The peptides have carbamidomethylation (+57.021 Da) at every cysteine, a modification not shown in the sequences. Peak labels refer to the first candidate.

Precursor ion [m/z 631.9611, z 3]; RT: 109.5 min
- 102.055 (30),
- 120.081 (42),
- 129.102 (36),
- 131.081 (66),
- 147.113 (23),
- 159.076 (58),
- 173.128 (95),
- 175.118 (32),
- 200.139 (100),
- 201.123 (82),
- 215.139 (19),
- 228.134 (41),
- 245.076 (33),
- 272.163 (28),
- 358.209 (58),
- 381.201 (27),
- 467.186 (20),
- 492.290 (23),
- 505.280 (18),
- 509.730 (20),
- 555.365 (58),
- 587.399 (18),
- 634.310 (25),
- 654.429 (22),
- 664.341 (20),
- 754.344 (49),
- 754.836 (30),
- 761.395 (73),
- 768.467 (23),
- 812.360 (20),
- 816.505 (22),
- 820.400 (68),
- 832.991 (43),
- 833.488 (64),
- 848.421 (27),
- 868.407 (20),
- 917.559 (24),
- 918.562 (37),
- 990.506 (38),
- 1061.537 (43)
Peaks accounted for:
175.12: y1 +R
492.29: y4 +FIG
664.34: y6 +GD
761.40: y7 +P
381.20: y7²⁺
848.42: y8 +S
754.34: y14²⁺
868.41: y16²⁺ +LD
159.08: b2 +SA
272.16: b3 +L
131.08: a2
120.08: imm. F
Proposed peptide: SALDPNAEPLSPGDFIGR + a calcium ion in place of two protons (+37.947 Da) (site open)
Assignment confidence: 40%
Observed mass: 1892.861 Da

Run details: Proteins were digested with trypsin. Spectra were recorded on Orbitrap Exploris 480 using HCD fragmentation.